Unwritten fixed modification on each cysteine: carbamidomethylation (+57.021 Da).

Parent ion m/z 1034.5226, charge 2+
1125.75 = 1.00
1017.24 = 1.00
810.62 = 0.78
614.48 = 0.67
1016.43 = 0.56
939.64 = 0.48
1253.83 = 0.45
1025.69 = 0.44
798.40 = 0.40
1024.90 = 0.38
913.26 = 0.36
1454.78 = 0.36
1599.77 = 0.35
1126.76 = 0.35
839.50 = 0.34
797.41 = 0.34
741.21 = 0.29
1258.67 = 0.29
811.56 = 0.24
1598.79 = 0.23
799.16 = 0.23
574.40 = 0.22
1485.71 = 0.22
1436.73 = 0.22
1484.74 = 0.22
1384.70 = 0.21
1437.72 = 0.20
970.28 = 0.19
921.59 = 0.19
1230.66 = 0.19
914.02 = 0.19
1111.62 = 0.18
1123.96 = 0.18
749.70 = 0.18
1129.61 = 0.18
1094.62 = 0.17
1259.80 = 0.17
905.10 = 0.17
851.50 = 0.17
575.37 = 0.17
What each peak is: 614.48 y(6); 810.62 y(8); 939.64 y(9); 1125.75 y(10); 1253.83 y(11); 741.21 y(13)^2; 913.26 y(16)^2; 970.28 y(17)^2; 1129.61 b(9); 1258.67 b(10); 1454.78 b(12); 905.10 b(16)^2; 921.59 y(9)-H2O; 797.41 b(7)-H2O; 1111.62 b(9)-H2O; 1436.73 b(12)-H2O; 1230.66 a(10); 798.40 b(7)-NH3 or y(14)^2; 1025.69 p-H2O^2; 811.56 y(8)+i; 1126.76 y(10)+i; 1259.80 b(10)+i
Candidates:
1. ENNDDNLKWEPVPVASLK (confidence 99%)
Modified residues: none
Explained intensity: 60%
Cleavages seen: 9 of 17
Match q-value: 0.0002
From protein: RCC1-like domain-containing protein (CHLRE_12g498450v5, A8JGJ7)
Taxon: Chlamydomonas reinhardtii
Residues whose order the peaks leave open: N3-D5, N6-L7, P11-V12, P13-S16, L17-K18

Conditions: The sample is from Chlamydomonas reinhardtii. Experimental condition: run type: fraction series; strain: UTEX 2337 (cell wall-less); material: whole cells; extract: nuclear extract (CelLytic PN kit); method: size exclusion fractionation (BioSep-SEC-s4000), Orbitrap Fusion; fraction: 27. Digestion was done with trypsin. MS2 resolution: low (0.5 m/z tolerance).